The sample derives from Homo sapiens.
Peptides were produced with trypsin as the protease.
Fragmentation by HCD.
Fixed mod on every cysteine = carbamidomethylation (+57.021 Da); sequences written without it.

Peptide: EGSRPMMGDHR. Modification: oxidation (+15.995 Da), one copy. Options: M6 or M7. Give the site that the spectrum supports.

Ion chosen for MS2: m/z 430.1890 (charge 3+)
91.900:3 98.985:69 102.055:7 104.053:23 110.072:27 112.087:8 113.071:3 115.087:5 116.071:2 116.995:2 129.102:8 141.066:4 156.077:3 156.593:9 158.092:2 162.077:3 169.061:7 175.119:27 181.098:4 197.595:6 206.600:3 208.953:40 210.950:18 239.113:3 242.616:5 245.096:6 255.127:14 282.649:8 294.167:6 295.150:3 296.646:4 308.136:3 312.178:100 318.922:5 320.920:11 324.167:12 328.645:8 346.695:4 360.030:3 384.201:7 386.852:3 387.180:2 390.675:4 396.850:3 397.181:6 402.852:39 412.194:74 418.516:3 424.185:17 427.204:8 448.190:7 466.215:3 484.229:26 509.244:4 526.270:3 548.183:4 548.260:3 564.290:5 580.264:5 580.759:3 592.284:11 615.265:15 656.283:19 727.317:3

The modification is placed on M6, which gives EGSRPM(+15.99)MGDHR. On the basis of y5++ at 308.136 and y5+ at 615.265, the site that fits is M6, not M7.

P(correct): 0.99
Assignments:
- 175.119: y1+
- 312.178: y2+
- 156.593: y2++
- 427.204: y3+
- 484.229: y4+
- 242.616: y4++
- 615.265: y5+
- 308.136: y5++
- 580.264: y10++
- 158.092: y1-NH3+
- 294.167: y2-H2O+
- 295.150: y2-NH3+
- 466.215: y4-H2O+
- 548.260: y10-CH4SO++
- 169.061: b2-H2O+
- 412.194: b4-H2O+
- 206.600: b4-H2O++
- 509.244: b5-H2O+
- 255.127: b5-H2O++
- 656.283: b6-H2O+
- 328.645: b6-H2O++
- 102.055: a1+
- 424.185: parent-H2O+++
- 245.096: int PM(+15.99)
- 548.183: int PM(+15.99)MGD
- 104.053: imm. M
- 110.072: imm. H
- 112.087: imm. R-NH3